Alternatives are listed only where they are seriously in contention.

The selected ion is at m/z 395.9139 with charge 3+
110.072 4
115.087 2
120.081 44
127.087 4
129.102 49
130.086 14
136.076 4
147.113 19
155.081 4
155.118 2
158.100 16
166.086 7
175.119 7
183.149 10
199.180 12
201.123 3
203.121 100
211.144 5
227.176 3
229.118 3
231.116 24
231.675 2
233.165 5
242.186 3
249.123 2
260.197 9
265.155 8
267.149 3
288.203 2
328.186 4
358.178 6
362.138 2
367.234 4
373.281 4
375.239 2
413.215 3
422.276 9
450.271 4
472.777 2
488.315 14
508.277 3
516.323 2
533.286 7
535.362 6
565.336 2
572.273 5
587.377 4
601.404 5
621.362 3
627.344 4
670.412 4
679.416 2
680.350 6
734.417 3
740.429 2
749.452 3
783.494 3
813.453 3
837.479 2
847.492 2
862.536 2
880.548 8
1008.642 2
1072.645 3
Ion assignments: 129.102 = y1-H2O; 130.086 = y1-NH3; 147.113 = y1; 242.186 = b2; 260.197 = y2; 373.281 = y3; 472.777 = y8++; 535.362 = b5-CH4SO; 587.377 = y5; 670.412 = y6-CH4SO; 734.417 = y6; 749.452 = b7-CH4SO; 783.494 = y7-CH4SO; 813.453 = b7; 847.492 = y7; 862.536 = b8-CH4SO; 880.548 = y8-CH4SO; 1008.642 = y9-CH4SO; 1072.645 = y9
Top candidate: LKPLM[Oxidation]VDLIK
How sure: 99%
Lower-ranked matches: nothing close
Modified residues: oxidation on M5
Monoisotopic mass: 1184.7203 Da
Share of listed intensity explained: 28%
Cleavages seen: 8 of 9

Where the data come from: Organisms in this study: Spodoptera frugiperda and Trichoplusia ni. The sample: strain: Sf21; material: cells; extract: tryptic peptides, high pH reversed-phase prefractionated; method: MaxQuant Andromeda peak list, HCD FTMS. The enzyme used for digestion was trypsin. Where isotope peaks gave a fragment's charge, it was converted to its singly charged m/z.